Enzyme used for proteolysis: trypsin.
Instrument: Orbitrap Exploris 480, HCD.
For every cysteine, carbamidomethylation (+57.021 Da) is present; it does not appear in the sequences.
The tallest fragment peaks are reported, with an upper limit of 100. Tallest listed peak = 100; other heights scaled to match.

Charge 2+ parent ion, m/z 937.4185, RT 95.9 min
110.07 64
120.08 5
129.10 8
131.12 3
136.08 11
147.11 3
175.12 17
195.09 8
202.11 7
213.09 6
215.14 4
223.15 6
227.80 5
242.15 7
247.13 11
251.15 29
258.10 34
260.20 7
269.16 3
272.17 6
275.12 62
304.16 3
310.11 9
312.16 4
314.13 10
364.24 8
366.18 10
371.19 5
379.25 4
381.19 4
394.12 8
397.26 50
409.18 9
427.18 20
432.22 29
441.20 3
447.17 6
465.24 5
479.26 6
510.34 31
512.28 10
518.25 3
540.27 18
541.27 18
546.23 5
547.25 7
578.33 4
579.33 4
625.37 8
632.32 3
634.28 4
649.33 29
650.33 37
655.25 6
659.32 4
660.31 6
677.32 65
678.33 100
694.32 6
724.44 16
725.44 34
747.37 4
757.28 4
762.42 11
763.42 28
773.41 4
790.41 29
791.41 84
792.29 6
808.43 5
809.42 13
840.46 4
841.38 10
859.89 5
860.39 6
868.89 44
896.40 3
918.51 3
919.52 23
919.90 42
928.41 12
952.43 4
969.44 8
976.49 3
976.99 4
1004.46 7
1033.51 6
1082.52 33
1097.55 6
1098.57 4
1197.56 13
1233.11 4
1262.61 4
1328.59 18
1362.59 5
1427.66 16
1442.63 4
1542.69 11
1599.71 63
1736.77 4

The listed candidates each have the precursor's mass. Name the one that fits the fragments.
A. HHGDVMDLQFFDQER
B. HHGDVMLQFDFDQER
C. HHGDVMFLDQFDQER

A, peptide HHGDVMDLQFFDQER. Count of matched b and y ions: 19 for A, 16 for B and 16 for C.

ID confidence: 0.99
Peak identities: y1 at 175.12, y2 at 304.16, y3 at 432.22, y4 at 547.25, y5 at 694.32, y6 at 841.38, y7 at 969.44, y8 at 1082.52, y9 at 1197.56, y10 at 1328.59, y11 at 1427.66, y12 at 1542.69, y13 at 1599.71, y14 at 1736.77, y14^2+ at 868.89, b2 at 275.12, b4 at 447.17, b5 at 546.23, b12 at 1442.63, y7-NH3 at 952.43, y14-H2O^2+ at 859.89, y14-NH3^2+ at 860.39, b3-H2O at 314.13, a2 at 247.13, a5 at 518.25, p-H2O^2+ at 928.41, HGD internal at 310.11, HGDV internal at 409.18, imm(H) at 110.07, imm(F) at 120.08